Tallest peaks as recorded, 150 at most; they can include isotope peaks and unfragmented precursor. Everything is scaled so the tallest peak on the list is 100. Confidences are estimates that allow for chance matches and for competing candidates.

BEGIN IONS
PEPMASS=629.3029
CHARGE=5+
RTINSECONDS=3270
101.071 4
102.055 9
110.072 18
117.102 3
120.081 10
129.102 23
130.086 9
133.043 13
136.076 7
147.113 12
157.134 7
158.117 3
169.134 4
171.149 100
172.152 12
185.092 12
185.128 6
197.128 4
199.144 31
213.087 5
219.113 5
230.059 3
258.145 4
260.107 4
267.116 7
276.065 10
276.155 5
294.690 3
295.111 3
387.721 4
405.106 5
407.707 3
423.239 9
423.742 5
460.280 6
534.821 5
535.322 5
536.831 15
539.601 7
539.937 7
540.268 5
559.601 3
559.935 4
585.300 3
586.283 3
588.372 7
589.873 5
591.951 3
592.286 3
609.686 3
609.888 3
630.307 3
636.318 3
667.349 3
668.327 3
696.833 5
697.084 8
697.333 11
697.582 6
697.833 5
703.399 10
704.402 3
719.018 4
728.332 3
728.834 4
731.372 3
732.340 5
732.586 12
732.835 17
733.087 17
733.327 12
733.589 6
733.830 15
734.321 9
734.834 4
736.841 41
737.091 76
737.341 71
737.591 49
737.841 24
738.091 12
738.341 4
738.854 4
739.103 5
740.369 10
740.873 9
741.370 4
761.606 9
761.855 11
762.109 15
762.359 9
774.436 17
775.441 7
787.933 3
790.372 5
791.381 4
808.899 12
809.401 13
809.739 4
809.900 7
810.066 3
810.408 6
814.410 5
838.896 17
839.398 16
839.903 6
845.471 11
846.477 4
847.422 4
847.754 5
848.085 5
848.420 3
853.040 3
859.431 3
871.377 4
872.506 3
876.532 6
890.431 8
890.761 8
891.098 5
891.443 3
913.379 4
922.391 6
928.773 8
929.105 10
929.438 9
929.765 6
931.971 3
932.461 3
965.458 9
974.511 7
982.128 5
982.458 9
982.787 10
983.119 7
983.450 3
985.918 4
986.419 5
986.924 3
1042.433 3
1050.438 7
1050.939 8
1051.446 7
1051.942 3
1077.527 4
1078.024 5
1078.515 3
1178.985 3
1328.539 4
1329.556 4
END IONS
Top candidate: VVC[Carbamidomethyl]DENGSKGYAFVHFETQEAADKAIEK (prob. 99%)
Mods: carbamidomethylation on C3
Calculated monoisotopic mass: 3141.4713 Da
Share of listed intensity explained: 41%
Taxon: Homo sapiens
Order not shown by the fragments: G7-K9, G10-A12, F13-V14, F16-Q19, A25-I26
Peaks accounted for: 171.149 a(2); 199.144 b(2); 129.102 y(1)-18; 110.072 imm. H; 774.436 y(7); 809.401 y(22)^3+; 133.043 imm. C(cam); 147.113 y(1); 808.899 y(14)^2+; 172.152 a(2) isotope; 845.471 y(8); 120.081 imm. F; 982.787 y(26)^3+ 2nd isotope; 703.399 y(6); 740.369 y(13)^2+; 929.105 y(25)^3+ isotope; 929.438 y(25)^3+ 2nd isotope; 423.239 y(8)^2+; 130.086 y(1)-17; 982.458 y(26)^3+ isotope; 102.055 imm. E; 740.873 y(13)^2+ isotope; 890.761 y(24)^3+ isotope; 928.773 y(25)^3+; 890.431 y(24)^3+; 539.601 y(14)^3+; 974.511 y(9); 588.372 y(5); 775.441 y(7) isotope; 539.937 y(14)^3+ isotope; 983.119 y(26)^3+ 3rd isotope; 136.076 imm. Y; 460.280 y(4); 810.408 y(22)^3+ 3rd isotope; 929.765 y(25)^3+ 3rd isotope; 891.098 y(24)^3+ 2nd isotope; 276.155 y(2); 405.106 int C[Carbamidomethyl]DE; 847.754 y(23)^3+ isotope; 423.742 y(8)^2+ isotope; 1078.024 y(19)^2+ isotope; 540.268 y(14)^3+ 2nd isotope; 982.128 y(26)^3+; 848.085 y(23)^3+ 2nd isotope; 809.739 y(22)^3+ isotope; 846.477 y(8) isotope; 101.071 imm. Q; 258.145 y(2)-18; 1077.527 y(19)^2+; 741.370 y(13)^2+ 2nd isotope; 387.721 y(7)^2+; 847.422 y(23)^3+; 931.971 y(16)^2+; 848.420 y(23)^3+ 3rd isotope; 731.372 y(13)-18^2+; 704.402 y(6) isotope; 810.066 y(22)^3+ 2nd isotope; 294.690 y(5)^2+

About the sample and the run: Sample organism: Homo sapiens. Recorded for this sample: extract: whole proteome; method: triplex SILAC (light/medium/heavy), basic reversed-phase fractionation, Q Exactive; silac mix: light DMSO, medium lenalidomide 1 uM, heavy lenalidomide 10 uM; fraction: 02. The protease used was trypsin. Fragmentation type: HCD.